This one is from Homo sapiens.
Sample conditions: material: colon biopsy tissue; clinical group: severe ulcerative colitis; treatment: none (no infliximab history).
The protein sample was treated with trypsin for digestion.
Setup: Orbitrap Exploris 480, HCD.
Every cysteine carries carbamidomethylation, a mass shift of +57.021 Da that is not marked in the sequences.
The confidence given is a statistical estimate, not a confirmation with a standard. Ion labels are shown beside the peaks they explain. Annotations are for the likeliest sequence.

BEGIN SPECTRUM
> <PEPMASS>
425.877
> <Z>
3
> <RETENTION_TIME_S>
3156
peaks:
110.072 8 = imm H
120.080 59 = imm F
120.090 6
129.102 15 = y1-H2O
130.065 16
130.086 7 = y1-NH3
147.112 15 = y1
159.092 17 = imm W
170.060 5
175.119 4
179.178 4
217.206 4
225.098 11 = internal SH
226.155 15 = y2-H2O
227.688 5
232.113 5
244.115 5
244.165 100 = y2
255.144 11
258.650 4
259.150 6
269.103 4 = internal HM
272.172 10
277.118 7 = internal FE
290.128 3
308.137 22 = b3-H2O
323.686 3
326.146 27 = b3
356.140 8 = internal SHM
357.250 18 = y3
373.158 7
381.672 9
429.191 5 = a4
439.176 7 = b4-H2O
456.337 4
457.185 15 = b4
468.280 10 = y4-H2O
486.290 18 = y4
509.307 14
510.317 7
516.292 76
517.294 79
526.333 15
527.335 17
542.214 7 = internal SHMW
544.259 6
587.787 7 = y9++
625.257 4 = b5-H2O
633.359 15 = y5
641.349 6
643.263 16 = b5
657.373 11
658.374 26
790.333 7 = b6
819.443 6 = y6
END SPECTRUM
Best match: TSHMWFEIPK
Reliability: 0.99
Theoretical neutral mass: 1274.6118 Da; Bond coverage: 8 of 9; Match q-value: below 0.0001; Source protein: Sedoheptulokinase (SHPK, Q9UHJ6); Residues whose order the peaks leave open: S2-H3